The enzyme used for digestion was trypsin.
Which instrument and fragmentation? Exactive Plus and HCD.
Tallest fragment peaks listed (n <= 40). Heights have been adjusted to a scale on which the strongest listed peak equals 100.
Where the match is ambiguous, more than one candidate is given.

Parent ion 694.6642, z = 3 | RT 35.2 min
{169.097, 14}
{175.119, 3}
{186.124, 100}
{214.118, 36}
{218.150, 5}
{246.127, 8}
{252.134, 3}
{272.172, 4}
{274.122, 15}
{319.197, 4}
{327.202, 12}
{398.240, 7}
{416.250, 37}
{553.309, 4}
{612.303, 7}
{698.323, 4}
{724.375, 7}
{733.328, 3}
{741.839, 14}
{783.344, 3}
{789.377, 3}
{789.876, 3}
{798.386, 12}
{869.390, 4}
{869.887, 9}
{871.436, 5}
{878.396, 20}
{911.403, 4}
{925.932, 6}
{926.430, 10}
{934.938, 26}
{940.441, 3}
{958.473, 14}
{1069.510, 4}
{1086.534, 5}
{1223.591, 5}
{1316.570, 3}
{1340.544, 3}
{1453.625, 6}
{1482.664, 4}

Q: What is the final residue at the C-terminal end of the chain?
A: K, that is, lysine.

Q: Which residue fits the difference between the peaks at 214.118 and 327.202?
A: Gap 113.084: leucine or isoleucine (L/I), residue mass 113.084.

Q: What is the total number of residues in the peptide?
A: Residues: 19.

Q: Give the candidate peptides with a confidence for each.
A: NVLC[Carbamidomethyl]LSGDHQSFGNHPTAK
Estimated probability: 99%

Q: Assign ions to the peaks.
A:
186.124 a2
214.118 b2
218.150 y2
246.127 int. LC[Carbamidomethyl]-CO
274.122 int. LC[Carbamidomethyl]
319.197 y3
327.202 b3
398.240 y4-H2O
416.250 y4
553.309 y5
612.303 y11^2
698.323 y13^2
724.375 y7
733.328 y14-NH3^2
741.839 y14^2
789.377 y15-H2O^2
789.876 y15-H2O^2 13C
798.386 y15^2
869.390 y16-H2O^2
869.887 y16-NH3^2
871.436 y8
878.396 y16^2
925.932 y17-H2O^2
926.430 y17-NH3^2
934.938 y17^2
958.473 y9
1069.510 y10-NH3
1086.534 y10
1223.591 y11
1482.664 y14